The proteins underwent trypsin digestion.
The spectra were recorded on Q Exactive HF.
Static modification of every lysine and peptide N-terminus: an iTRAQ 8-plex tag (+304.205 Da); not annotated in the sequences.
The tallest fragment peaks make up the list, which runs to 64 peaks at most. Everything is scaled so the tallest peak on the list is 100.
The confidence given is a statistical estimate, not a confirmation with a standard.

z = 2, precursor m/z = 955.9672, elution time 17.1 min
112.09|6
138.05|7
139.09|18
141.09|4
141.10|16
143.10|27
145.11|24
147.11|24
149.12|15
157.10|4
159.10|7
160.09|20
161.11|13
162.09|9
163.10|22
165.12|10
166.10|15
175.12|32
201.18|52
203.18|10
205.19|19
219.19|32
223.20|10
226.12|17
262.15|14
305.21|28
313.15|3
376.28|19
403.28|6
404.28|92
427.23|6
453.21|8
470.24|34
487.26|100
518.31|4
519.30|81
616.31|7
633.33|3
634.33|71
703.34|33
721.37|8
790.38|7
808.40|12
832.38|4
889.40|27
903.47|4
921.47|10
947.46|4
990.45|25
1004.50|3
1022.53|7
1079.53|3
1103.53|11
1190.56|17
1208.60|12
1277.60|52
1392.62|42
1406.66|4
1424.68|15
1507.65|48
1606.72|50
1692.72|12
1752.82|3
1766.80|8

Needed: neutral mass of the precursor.
Taking the proton mass 1.00728 off the m/z and then multiplying by 2 gives 1909.920 Da.

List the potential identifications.
#1 VDN[Deamidated]SSLTGESEPQSR | 0.99

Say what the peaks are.
y1 at 175.12, y2 at 262.15, y4 at 487.26, y5 at 616.31, y6 at 703.34, y7 at 832.38, y8 at 889.40, y9 at 990.45, y10 at 1103.53, y11 at 1190.56, y12 at 1277.60, y13 at 1392.62, y14 at 1507.65, b1 at 404.28, b2 at 519.30, b3 at 634.33, b4 at 721.37, b5 at 808.40, b6 at 921.47, b7 at 1022.53, b8 at 1079.53, b9 at 1208.60, b11 at 1424.68, y4-NH3 at 470.24, b5-H2O at 790.38, b6-H2O at 903.47, b7-H2O at 1004.50, b11-H2O at 1406.66, a1 at 376.28, precursor-NH3^2 at 947.46, int PQ at 226.12, int PQS at 313.15, R-NH3 immonium at 112.09

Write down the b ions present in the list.
b1, b2, b3, b4, b5, b6, b7, b8, b9 and b11.

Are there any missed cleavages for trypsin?
No missed cleavages.

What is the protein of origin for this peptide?
Sodium/potassium-transporting ATPase subunit alpha (A0A3Q1G984), residues 200 to 214.